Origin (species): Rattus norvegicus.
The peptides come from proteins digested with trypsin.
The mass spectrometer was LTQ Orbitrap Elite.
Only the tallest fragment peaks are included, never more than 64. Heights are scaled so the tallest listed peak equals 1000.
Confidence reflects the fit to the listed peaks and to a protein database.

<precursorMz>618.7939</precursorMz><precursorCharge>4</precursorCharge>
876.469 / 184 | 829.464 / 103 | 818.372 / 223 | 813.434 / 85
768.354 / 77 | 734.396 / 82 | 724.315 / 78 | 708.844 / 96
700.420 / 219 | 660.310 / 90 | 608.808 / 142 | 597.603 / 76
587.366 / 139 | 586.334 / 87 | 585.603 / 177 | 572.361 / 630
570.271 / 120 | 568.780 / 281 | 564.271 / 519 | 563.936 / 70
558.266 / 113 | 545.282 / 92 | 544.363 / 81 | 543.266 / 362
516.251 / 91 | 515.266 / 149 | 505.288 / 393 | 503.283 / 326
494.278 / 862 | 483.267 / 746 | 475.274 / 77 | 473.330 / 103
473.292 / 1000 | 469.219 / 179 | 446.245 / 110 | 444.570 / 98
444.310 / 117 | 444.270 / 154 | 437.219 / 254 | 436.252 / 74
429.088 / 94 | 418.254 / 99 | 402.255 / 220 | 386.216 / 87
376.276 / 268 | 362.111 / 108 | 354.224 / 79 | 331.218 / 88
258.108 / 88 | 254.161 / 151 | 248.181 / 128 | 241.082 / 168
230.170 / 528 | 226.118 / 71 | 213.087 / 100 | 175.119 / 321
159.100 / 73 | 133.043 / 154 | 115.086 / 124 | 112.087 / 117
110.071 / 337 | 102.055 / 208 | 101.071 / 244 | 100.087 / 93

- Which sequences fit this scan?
  [+229.1629]-TAAVQEEC[+57.0215]GPDPRPAT[+79.9663]PPGGR - 99%

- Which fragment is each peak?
  y1 (175.12), y4 (386.22), y5 (483.27), y10(2+) (543.27), b1 (331.22), b2 (402.26), b3 (473.29), b4 (572.36), b5 (700.42), b6 (829.46), y8-98 (734.40), y10-98(2+) (494.28), y14-98(2+) (708.84), a4 (544.36), immonium Q (101.07), immonium E (102.06), immonium R-17 (112.09), immonium C(cam) (133.04), intact tag (230.17)